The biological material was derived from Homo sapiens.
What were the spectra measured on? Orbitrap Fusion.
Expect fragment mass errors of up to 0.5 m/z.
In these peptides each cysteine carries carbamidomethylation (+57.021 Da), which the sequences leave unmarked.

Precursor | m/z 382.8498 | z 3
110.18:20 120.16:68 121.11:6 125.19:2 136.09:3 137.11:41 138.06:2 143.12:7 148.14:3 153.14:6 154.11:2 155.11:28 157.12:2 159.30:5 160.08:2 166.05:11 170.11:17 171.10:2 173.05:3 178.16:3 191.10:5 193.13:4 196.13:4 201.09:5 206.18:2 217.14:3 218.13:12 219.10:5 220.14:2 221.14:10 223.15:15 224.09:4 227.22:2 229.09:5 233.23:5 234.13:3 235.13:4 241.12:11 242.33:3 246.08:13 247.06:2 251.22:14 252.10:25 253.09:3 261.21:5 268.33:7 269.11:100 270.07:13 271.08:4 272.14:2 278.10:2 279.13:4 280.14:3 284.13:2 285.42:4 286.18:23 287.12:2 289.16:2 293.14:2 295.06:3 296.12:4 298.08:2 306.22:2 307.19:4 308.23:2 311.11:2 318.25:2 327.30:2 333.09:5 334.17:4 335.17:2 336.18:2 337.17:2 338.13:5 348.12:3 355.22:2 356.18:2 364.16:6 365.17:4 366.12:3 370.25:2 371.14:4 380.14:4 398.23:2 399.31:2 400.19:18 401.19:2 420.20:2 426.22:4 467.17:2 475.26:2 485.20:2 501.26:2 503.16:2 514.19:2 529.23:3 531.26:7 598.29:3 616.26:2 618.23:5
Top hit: MHIFSMNMK[Label:13C(6)15N(2)] (very strong, 99%)
Monoisotopic mass: 1145.5275 Da
Precursor error: +0.0 ppm
Explained intensity: 50%
Protein: SUMO-activating enzyme subunit 2 (UBA2, Q9UBT2)
Protein positions: 363-371
Precursor neutral mass: 1145.528 Da
Residues the ladder does not order: M1-H2, I3-F4
Fragment matches: immonium H 110.18 | immonium F 120.16 | y1-H2O 137.11 | y1 155.11 | a2 241.12 | b2-NH3 252.10 | b2 269.11 | y2 286.18 | y3 400.19 | y3 isotope 401.19 | b4 529.23 | y4 531.26 | y5 618.23